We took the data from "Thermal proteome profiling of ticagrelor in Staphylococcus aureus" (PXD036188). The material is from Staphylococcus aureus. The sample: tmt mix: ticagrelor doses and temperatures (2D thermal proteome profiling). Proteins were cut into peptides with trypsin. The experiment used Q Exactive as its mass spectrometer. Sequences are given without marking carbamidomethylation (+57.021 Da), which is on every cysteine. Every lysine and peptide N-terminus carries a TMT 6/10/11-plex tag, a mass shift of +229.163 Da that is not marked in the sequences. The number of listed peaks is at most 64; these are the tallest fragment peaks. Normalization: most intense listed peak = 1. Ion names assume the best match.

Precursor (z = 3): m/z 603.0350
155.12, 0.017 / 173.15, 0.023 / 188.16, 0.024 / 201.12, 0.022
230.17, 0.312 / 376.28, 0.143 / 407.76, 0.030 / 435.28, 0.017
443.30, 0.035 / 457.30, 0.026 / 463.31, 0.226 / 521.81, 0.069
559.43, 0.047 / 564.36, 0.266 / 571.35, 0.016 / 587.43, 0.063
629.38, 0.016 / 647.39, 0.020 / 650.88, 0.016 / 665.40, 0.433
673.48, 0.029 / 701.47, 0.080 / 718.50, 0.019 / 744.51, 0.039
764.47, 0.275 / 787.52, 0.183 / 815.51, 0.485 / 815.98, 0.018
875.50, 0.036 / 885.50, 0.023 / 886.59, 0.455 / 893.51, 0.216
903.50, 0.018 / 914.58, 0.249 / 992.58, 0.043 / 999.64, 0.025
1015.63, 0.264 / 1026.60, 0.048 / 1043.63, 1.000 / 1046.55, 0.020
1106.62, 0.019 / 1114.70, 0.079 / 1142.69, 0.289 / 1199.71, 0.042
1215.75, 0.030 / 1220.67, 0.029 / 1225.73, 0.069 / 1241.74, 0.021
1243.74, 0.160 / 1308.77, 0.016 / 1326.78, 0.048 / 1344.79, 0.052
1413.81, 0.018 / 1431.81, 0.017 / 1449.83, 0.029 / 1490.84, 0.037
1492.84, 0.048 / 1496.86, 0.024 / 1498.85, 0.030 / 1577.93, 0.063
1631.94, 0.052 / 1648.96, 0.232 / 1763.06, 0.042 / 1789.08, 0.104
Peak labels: 1043.63 [b5], 815.51 [b3], 886.59 [a4], 665.40 [y4], 230.17 [cleaved tag], 1142.69 [b6], 764.47 [y5], 564.36 [y3], 1015.63 [a5], 914.58 [b4], 463.31 [y2], 893.51 [y6], 787.52 [a3], 1243.74 [b7], 376.28 [y1], 701.47 [b2], 1114.70 [a6], 1225.73 [b7-H2O], 587.43 [b1], 1344.79 [b8], 1326.78 [b8-H2O], 1026.60 [b5-NH3], 559.43 [a1], 992.58 [y7], 875.50 [y6-H2O], 1215.75 [a7], 1220.67 [y9], 673.48 [a2], 201.12 [internal VT], 647.39 [y4-H2O], 1106.62 [y8], 1413.81 [b9-H2O], 1431.81 [b9]
Putative peptide: KNNVEVTTSK (99%)
Modifications: only the fixed ones; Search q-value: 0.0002; Measured neutral mass: 1806.083 Da; Order taken from the database: none